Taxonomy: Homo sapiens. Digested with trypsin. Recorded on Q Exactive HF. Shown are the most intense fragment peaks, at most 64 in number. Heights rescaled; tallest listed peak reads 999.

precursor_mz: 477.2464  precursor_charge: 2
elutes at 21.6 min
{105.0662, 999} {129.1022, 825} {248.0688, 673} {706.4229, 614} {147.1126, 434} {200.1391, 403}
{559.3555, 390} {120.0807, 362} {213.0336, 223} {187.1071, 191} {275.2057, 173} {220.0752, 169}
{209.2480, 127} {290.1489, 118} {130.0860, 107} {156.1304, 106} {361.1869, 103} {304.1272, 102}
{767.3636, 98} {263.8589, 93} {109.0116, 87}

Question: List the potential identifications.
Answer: SC[Carbamidomethyl]FAAAAKK (very high, 98%)

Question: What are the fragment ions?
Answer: 129.1022 = y1-H2O, 248.0688 = b2, 706.4229 = y7, 147.1126 = y1, 200.1391 = int(AK), 559.3555 = y6, 120.0807 = immonium F, 275.2057 = y2, 220.0752 = a2, 290.1489 = int(FAA), 130.0860 = y1-NH3, 361.1869 = int(FAAA)

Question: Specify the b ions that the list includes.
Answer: b2.

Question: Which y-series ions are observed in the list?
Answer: y1, y2, y6 and y7.